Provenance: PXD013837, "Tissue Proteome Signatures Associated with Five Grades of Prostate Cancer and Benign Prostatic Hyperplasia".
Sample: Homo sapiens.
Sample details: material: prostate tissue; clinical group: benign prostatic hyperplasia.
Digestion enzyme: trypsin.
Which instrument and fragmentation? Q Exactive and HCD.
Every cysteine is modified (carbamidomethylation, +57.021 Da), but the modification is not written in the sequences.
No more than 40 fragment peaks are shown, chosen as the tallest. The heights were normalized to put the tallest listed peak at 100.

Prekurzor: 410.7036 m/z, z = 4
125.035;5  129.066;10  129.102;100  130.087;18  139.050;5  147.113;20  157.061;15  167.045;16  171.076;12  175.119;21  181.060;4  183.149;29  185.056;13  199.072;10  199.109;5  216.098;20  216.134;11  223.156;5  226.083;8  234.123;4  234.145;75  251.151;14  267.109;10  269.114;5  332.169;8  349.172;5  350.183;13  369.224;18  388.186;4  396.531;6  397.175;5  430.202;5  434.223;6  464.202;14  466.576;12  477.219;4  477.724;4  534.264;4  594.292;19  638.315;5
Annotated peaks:
| m/z | ion |
|---|---|
| 147.113 | y1 |
| 234.145 | y2 |
| 349.172 | y3 |
| 464.202 | y4 |
| 332.169 | y6^2 |
| 129.102 | y1-18 |
| 130.087 | y1-17 |
| 216.134 | y2-18 |
| 226.083 | b2-18 |
| 216.098 | a2 |
Sequences that fit:
- NEPLHEKEAKDDSK 90%
Modifications: none | Calculated monoisotopic mass: 1638.7849 Da | Precursor mass error: +0.2 ppm | Share of listed intensity explained: 49% | Bond coverage: 5 of 13 | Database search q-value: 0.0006 | From protein: Leiomodin-1 (LMOD1, P29536) | Position in protein: 274-287 | Protein's organism: Homo sapiens | Observed mass: 1638.785 Da | Order not shown by the fragments: N1-E8, A9-K10